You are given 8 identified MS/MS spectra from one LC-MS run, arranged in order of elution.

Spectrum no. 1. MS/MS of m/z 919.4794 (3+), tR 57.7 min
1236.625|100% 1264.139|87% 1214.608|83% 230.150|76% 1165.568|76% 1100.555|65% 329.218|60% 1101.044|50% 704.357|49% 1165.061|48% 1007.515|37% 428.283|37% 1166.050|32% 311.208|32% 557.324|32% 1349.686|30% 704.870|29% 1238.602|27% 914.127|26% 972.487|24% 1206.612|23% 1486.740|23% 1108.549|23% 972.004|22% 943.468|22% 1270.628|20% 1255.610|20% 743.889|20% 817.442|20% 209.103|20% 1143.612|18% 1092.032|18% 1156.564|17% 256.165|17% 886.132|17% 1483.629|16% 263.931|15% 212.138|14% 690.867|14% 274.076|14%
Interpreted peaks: {"704.357": "y6", "817.442": "y7 +I", "1108.549": "y9 +YQ", "1236.625": "y11 +GA", "1349.686": "y12 +I", "1486.740": "y13 +H", "743.889": "y13^2+", "972.004": "y18^2+", "1007.515": "y19^2+ +A", "1100.555": "y21^2+ +GE", "1165.061": "y22^2+ +E", "1214.608": "y23^2+ +V", "1264.139": "y24^2+ +V", "230.150": "b2 +TK", "329.218": "b3 +V", "428.283": "b4 +V", "557.324": "b5 +E", "1092.032": "y21-NH3^2+", "1156.564": "y22-NH3^2+", "1255.610": "y24-NH3^2+", "212.138": "b2-H2O", "311.208": "b3-H2O", "1165.568": "y22^2+ isotope"}
Candidate peptides:
1. TKVVEGEAGGITQHIGAYQIEENGKK - 90%
Chemical formula: C119H194N34O41; Protein's organism: Bacillus atrophaeus

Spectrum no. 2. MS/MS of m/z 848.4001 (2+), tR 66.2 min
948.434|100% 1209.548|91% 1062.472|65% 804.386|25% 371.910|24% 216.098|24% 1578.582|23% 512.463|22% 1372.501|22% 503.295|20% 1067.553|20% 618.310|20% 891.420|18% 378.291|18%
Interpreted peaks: {"503.295": "y4", "618.310": "y5 +D", "804.386": "y7 +AD", "891.420": "y8 +S", "948.434": "y9 +G", "1062.472": "y10 +N", "1209.548": "y11 +F", "216.098": "int(SQ)"}
Candidate peptides:
1. ASLSQFNGSADDTNIR - 90%
Chemical formula: C69H110N22O28; Protein's organism: Bacillus atrophaeus

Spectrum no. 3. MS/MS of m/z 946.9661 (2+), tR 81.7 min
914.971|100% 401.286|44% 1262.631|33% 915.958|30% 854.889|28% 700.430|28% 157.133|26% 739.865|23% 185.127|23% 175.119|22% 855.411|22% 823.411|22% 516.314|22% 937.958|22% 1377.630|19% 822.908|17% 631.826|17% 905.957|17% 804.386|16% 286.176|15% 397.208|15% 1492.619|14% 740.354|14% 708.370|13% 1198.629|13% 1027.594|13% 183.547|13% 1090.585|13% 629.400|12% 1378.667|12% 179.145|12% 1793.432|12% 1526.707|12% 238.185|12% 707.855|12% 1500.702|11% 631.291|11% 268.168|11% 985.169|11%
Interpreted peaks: {"175.119": "y1 +R", "401.286": "y3 +LL", "516.314": "y4 +D", "629.400": "y5 +I", "700.430": "y6 +A", "1090.585": "y9 +M[Oxidation]DK", "1262.631": "y11 +GD", "631.826": "y11^2+", "739.865": "y13^2+ +TD", "804.386": "y14^2+ +E", "185.127": "b2 +AL", "286.176": "b3 +T", "631.291": "b6 +ETD", "1377.630": "b13", "1492.619": "b14 +D", "268.168": "b3-H2O", "397.208": "b4-H2O", "157.133": "a2", "914.971": "p-CH4SO^2+", "937.958": "p-H2O^2+"}
Candidate peptides:
1. ALTETDGDM[Oxidation]DKAIDLLR - 99%
Chemical formula: C78H133N21O31S; Protein's organism: Bacillus atrophaeus

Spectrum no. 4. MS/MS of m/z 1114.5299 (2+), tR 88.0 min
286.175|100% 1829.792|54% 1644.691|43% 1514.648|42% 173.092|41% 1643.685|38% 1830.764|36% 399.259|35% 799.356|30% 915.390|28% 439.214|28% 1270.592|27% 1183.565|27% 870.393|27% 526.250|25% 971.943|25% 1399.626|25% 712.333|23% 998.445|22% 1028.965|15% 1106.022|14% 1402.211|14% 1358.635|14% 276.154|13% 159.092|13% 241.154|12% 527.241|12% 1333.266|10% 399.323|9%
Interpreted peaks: {"276.154": "y2 +EK", "439.214": "y3 +Y", "526.250": "y4 +S", "712.333": "y5 +W", "799.356": "y6 +S", "870.393": "y7 +A", "998.445": "y8 +Q", "1183.565": "y10 +GK", "1270.592": "y11 +S", "1399.626": "y12 +E", "1514.648": "y13 +D", "1643.685": "y14 +E", "1829.792": "y15 +W", "915.390": "y15^2+", "971.943": "y16^2+ +L", "173.092": "b2 +TA", "286.175": "b3 +L", "399.259": "b4 +L", "1358.635": "b12", "1106.022": "p-NH3^2+", "159.092": "immonium W", "1644.691": "y14 isotope"}
Candidate peptides:
1. TALLWEDESGKQASWSYEK - 99%
Chemical formula: C100H146N24O34; Protein's organism: Bacillus atrophaeus

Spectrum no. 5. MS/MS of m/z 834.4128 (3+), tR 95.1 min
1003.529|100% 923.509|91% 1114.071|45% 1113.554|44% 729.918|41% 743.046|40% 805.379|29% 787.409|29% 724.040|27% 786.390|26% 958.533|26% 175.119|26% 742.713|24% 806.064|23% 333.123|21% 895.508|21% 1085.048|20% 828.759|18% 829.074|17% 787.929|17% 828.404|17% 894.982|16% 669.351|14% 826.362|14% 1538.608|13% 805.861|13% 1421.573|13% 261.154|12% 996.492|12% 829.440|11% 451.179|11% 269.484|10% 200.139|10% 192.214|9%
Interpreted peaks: {"175.119": "y1 +R", "729.918": "y12^2+", "923.509": "y16^2+", "1003.529": "y17^2+ +C[Carbamidomethyl]", "1085.048": "y18^2+ +Y", "1113.554": "y19^2+ +G", "742.713": "y19^3+", "786.390": "y20^3+ +M", "333.123": "b4", "828.404": "p-H2O^3+", "743.046": "y19^3+ isotope"}
Candidate peptides:
1. SGMGYC[Carbamidomethyl]GSKDLLALREEAQFIR - 90%
Chemical formula: C107H173N31O34S2; Protein's organism: Bacillus atrophaeus

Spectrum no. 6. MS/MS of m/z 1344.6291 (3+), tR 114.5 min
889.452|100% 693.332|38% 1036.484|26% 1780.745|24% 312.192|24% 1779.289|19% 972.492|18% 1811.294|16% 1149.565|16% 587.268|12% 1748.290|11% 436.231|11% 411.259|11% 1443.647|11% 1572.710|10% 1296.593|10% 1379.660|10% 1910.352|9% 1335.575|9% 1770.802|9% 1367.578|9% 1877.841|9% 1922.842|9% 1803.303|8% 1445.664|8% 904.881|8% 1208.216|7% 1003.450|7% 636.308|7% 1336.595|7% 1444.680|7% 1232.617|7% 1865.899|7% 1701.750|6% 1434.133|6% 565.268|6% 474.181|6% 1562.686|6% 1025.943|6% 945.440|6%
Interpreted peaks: {"436.231": "y3 +NFR", "565.268": "y4 +E", "636.308": "y5 +A", "693.332": "y6 +G", "889.452": "y8 +PV", "1036.484": "y9 +M[Oxidation]", "1149.565": "y10 +I", "1296.593": "y11 +M[Oxidation]", "1572.710": "y13 +EF", "1811.294": "y32^2+", "312.192": "b3 +TLP", "411.259": "b4 +V", "972.492": "y9-CH4SO", "474.181": "int(PMMN)", "587.268": "int(PMMNI)"}
Candidate peptides:
1. TLPVPMMNIVNGGEHADNNVDIQEFM[Oxidation]IM[Oxidation]PVGAENFR - 90%
Chemical formula: C173H271N47O56S4; Protein's organism: Bacillus atrophaeus

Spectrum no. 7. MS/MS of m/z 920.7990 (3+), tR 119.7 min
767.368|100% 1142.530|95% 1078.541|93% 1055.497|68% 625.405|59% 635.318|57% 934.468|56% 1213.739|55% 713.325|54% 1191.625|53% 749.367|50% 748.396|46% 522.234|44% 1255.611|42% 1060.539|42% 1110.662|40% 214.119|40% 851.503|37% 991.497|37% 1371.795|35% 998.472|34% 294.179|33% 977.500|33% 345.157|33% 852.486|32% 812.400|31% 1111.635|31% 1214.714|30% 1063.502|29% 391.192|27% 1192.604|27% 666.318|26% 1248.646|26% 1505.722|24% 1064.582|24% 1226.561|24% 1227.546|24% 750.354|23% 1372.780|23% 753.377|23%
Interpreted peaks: {"713.325": "y5", "812.400": "y6 +V", "998.472": "y7 +W", "1055.497": "y8 +G", "1142.530": "y9 +S", "1255.611": "y10 +I", "666.318": "b6", "767.368": "b7 +T", "977.500": "b9 +PL", "1078.541": "b10 +T", "1191.625": "b11 +L", "1248.646": "b12 +G", "753.377": "b14^2+ +QE", "748.396": "y6-CH4SO", "934.468": "y7-CH4SO", "991.497": "y8-CH4SO", "749.367": "b7-H2O", "750.354": "b7-NH3", "1060.539": "b10-H2O"}
Candidate peptides:
1. THLQDATPLTLGQEISGWVYM[Oxidation]LDR - 90%
Chemical formula: C122H190N32O39S; Protein's organism: Bacillus atrophaeus

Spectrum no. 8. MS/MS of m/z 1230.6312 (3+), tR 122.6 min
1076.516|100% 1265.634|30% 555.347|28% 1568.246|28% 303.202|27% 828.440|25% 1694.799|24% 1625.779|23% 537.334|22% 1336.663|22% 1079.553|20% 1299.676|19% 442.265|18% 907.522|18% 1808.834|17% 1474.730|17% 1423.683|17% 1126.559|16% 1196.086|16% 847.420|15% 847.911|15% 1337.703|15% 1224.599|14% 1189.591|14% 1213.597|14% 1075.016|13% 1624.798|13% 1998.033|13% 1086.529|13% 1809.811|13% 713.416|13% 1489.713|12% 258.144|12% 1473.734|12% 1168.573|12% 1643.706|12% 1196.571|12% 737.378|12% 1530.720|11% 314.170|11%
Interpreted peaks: {"303.202": "y3 +VGK", "907.522": "y8", "1079.553": "y10 +GD", "1265.634": "y11 +W", "1336.663": "y12 +A", "1473.734": "y13 +H", "737.378": "y13^2+", "847.420": "y15^2+ +GY", "1808.834": "y16 +D", "1075.016": "y20^2+", "1196.086": "y22^2+ +IE", "1568.246": "y29^2+", "1624.798": "y30^2+ +L", "314.170": "b3 +IAE", "442.265": "b4 +K", "555.347": "b5 +L", "713.416": "b7 +SA", "828.440": "b8 +D", "1299.676": "b12", "537.334": "b5-H2O", "1168.573": "b11-H2O", "1224.599": "p-H2O^3+", "258.144": "int(EK)", "1474.730": "y13 isotope"}
Candidate peptides:
1. IAEKLSADQETLIEGLAVDGYHAWGDLYNTIVGK - 90%
Chemical formula: C166H257N41O54; Protein's organism: Bacillus atrophaeus

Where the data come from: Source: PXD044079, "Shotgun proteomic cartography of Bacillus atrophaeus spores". The sample was obtained from Bacillus atrophaeus ATCC 9372. Sample conditions: strain: ATCC 9372; material: spores; extract: SDS-PAGE single band, trypsin digest. Proteolysis: trypsin. Acquisition was done on Q Exactive HF.